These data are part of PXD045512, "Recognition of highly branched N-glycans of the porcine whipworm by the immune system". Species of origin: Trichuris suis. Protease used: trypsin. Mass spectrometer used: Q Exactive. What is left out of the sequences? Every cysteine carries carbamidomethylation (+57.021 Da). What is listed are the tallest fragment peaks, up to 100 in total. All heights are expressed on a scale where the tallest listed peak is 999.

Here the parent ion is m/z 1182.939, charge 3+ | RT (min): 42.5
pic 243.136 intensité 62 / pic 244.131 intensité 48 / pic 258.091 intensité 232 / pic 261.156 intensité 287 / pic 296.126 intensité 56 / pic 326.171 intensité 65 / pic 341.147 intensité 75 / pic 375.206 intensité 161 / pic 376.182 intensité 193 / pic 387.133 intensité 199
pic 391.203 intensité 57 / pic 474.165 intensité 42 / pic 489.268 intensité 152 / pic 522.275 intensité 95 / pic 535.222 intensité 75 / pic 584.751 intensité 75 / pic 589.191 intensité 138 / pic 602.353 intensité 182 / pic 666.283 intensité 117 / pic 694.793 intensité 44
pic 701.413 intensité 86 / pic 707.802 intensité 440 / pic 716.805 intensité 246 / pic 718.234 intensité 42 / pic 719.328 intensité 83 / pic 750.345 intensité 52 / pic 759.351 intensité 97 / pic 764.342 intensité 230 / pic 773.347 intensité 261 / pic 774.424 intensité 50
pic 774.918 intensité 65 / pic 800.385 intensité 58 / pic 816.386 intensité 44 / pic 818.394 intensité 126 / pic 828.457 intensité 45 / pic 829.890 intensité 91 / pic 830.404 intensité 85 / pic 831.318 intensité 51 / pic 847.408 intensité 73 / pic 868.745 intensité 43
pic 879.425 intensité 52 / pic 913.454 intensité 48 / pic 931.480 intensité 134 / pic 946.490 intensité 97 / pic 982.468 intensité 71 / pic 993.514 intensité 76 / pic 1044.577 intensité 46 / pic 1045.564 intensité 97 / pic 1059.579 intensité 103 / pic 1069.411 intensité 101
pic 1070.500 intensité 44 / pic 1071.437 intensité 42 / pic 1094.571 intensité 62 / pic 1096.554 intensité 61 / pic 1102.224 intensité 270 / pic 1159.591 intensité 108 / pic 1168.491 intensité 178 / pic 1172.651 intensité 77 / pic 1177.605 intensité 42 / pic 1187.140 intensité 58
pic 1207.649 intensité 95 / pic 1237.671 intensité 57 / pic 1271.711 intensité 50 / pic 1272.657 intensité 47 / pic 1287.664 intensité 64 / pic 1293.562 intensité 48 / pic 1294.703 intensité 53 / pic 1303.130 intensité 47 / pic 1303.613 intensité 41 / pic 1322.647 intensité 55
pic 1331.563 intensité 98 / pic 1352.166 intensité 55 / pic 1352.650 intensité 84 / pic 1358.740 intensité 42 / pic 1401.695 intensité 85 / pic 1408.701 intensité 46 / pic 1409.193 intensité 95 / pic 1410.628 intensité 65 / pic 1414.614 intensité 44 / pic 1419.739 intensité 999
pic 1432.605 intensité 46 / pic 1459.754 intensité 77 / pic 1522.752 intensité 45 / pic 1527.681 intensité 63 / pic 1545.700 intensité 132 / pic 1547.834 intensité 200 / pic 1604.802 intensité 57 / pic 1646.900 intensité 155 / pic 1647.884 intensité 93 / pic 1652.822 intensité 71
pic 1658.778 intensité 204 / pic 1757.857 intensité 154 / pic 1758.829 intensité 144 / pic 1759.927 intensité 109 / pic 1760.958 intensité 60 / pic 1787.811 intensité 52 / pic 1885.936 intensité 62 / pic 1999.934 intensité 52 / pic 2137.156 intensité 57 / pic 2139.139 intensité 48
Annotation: 1419.739 y12 | 261.156 y2 | 1102.224 y28³⁺ | 1547.834 y13 | 387.133 int. PCE | 376.182 y3 | 602.353 y5 | 1646.900 y14 | 489.268 y4 | 589.191 int. PCESD | 1207.649 y10 | 701.413 y6 | 719.328 int. PDLTYE | 1459.754 y25²⁺ | 993.514 y8 | 1652.822 y28²⁺ | 1410.628 b12 | 326.171 int. PDL | 1094.571 y9 | 243.136 b2 | 1187.140 y20²⁺ | 1237.671 y21²⁺ | 2137.156 y18 | 1999.934 b17 | 1787.811 b15 | 831.318 b7 | 774.424 y13²⁺ | 1293.562 b11-H2O | 244.131 y2-NH3 | 1358.740 y23²⁺ | 718.234 int. PCESDE | 474.165 int. PCES
ID: EIPCESDELTHVYTLIVKPDLTYEVLIDNK, probability 99%
Mods: only the fixed ones | Calculated mass: 3545.7851 Da | Explained intensity: 39% | Bond coverage: 18 of 29 | Source protein: Calreticulin (M513_10576, A0A085LUB9) | Residues: 159-188